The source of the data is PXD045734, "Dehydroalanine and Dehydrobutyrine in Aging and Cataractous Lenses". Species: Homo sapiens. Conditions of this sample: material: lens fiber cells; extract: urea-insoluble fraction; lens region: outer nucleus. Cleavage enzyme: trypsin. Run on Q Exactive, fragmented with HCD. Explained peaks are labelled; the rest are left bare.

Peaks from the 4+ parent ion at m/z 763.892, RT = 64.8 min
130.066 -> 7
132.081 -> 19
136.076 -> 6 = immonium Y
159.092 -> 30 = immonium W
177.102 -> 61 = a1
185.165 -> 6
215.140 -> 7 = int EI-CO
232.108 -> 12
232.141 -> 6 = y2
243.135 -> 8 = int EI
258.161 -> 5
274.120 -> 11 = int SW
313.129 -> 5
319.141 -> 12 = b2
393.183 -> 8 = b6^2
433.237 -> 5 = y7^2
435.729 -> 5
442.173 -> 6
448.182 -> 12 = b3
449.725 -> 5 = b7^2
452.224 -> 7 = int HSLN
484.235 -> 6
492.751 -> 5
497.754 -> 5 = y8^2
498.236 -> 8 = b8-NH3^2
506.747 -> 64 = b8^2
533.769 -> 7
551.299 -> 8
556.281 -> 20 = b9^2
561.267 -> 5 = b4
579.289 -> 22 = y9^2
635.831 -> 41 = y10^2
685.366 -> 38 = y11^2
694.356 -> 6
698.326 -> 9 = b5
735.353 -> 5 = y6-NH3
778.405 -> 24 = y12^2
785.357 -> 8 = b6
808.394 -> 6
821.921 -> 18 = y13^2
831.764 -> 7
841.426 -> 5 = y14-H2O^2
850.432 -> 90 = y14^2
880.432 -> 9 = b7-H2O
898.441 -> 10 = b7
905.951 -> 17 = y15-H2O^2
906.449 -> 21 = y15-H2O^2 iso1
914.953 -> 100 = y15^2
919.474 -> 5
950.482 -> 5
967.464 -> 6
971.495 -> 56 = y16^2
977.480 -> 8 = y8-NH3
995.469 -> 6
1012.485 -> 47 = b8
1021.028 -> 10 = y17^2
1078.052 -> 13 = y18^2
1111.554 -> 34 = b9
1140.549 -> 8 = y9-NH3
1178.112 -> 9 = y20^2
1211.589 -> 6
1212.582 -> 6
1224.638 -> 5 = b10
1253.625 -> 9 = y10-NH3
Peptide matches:
1. (cam)-FNEIHSLNVLEGSWVLYELSNYRGR (leaning)
Observed mass: 3051.539 Da